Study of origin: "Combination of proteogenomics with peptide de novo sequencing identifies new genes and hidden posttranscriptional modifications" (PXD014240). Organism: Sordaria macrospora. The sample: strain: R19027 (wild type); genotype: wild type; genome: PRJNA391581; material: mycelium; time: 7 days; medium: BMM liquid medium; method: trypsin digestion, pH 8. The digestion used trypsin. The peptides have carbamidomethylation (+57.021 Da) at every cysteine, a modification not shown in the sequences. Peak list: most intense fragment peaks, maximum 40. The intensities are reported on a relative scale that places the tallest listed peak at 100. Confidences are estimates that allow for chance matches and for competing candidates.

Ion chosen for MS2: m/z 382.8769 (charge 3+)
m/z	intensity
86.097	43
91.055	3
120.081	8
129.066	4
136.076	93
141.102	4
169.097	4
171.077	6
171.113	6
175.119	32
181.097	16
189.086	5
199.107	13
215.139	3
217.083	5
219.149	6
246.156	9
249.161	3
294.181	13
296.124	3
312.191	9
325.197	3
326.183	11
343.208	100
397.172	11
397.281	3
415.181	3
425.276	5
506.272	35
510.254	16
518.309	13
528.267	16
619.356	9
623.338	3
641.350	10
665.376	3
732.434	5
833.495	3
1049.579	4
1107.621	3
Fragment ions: 175.119 is y1, 246.156 is y2, 343.208 is y3, 506.272 is y4, 619.356 is y5, 732.434 is y6, 833.495 is y7, 217.083 is b2, 415.181 is b4, 528.267 is b5, 641.350 is b6, 325.197 is y3-H2O, 326.183 is y3-NH3, 296.124 is b3-H2O, 397.172 is b4-H2O, 510.254 is b5-H2O, 623.338 is b6-H2O, 189.086 is a2, 141.102 is internal PA-CO, 169.097 is internal PA, 171.113 is internal PT-CO, 181.097 is internal PT-H2O, 199.107 is internal PT, 215.139 is internal TL, 294.181 is internal PTL-H2O, 312.191 is internal PTL, 425.276 is internal PTLL, 86.097 is imm(L/I), 136.076 is imm(Y)
Possible sequences:
* TDPTLLYPAR, probability 99%
Mods: none
Formula: C52H83N13O16
Error: +0.7 ppm
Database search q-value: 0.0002
From protein: Uncharacterized protein (SMACR_01511, A0A8S8ZJU7)
Protein positions: 51-60
Species: Sordaria macrospora